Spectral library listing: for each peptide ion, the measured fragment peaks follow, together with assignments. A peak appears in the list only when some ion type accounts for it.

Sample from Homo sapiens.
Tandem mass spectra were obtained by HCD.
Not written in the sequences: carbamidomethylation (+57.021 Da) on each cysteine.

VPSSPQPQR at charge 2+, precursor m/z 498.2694
112.087 (0.02) immonium R-NH3
157.098 (0.10) int(PS-CO)
158.092 (0.02) y1-NH3
167.081 (0.06) int(PS-H2O)
169.134 (0.22) a2
175.120 (0.24) y1
185.093 (0.13) int(PS)
197.129 (0.15) b2
226.119 (0.15) int(PQ)
254.114 (0.22) int(PSS-H2O)
266.150 (0.03) b3-H2O
272.125 (0.12) int(PSS)
284.162 (0.04) b3
313.175 (0.15) y5 2+
343.199 (0.04) a4
347.687 (0.24) y6-H2O 2+
353.183 (0.03) b4-H2O
356.693 (0.06) y6 2+
371.193 (0.04) b4
383.206 (0.04) y3-NH3
400.232 (0.33) y3
439.726 (0.04) y8-H2O 2+
448.735 (0.86) y8 2+
528.290 (0.06) y4
625.343 (0.90) y5
712.377 (0.40) y6
781.399 (0.04) y7-H2O
799.408 (1.00) y7
896.465 (0.26) y8
Certainty: 99%

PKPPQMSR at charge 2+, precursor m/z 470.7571
175.120 (0.03) y1
226.156 (0.19) b2
309.656 (0.13) y5 2+
358.183 (0.82) y6 2+
393.194 (0.02) y3
422.229 (0.03) y7 2+
521.253 (0.04) y4
618.306 (0.26) y5
697.350 (0.03) y6-H2O
698.332 (0.06) y6-NH3
715.358 (1.00) y6
Certainty: 99%